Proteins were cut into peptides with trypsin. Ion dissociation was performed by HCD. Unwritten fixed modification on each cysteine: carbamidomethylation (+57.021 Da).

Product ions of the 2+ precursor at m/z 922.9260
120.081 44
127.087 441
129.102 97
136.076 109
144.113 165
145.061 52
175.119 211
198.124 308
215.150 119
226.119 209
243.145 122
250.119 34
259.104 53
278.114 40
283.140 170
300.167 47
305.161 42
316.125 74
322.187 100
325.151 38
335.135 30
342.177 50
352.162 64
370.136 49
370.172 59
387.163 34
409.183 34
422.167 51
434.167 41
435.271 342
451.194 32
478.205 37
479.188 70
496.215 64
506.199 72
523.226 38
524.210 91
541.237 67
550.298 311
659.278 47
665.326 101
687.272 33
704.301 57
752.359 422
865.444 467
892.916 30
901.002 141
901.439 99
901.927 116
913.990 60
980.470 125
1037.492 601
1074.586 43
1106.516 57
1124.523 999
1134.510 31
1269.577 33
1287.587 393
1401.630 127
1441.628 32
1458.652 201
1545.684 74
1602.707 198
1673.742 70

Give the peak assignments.
| m/z | ion |
|---|---|
| 175.12 | y(1) |
| 322.19 | y(2) |
| 435.27 | y(3) |
| 550.30 | y(4) |
| 665.33 | y(5) |
| 752.36 | y(6) |
| 865.44 | y(7) |
| 980.47 | y(8) |
| 1037.49 | y(9) |
| 1124.52 | y(10) |
| 1287.59 | y(11) |
| 1401.63 | y(12) |
| 1458.65 | y(13) |
| 1545.68 | y(14) |
| 1602.71 | y(15) |
| 1673.74 | y(16) |
| 243.15 | b(2) |
| 300.17 | b(3) |
| 305.16 | y(2)-NH3 |
| 1106.52 | y(10)-H2O |
| 1269.58 | y(11)-H2O |
| 1441.63 | y(13)-NH3 |
| 226.12 | b(2)-NH3 |
| 283.14 | b(3)-NH3 |
| 370.17 | b(4)-NH3 |
| 541.24 | b(6)-NH3 |
| 704.30 | b(7)-NH3 |
| 144.11 | a(1) |
| 215.15 | a(2) |
| 145.06 | int GS |
| 250.12 | int NY-CO |
| 259.10 | int SGN |
| 278.11 | int NY |
| 316.13 | int GSGN |
| 335.14 | int GNY |
| 422.17 | int SGNY |
| 120.08 | immonium F |
| 136.08 | immonium Y |

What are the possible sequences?
(carb)-KAGSGNYSGDISDDLFR - 0.99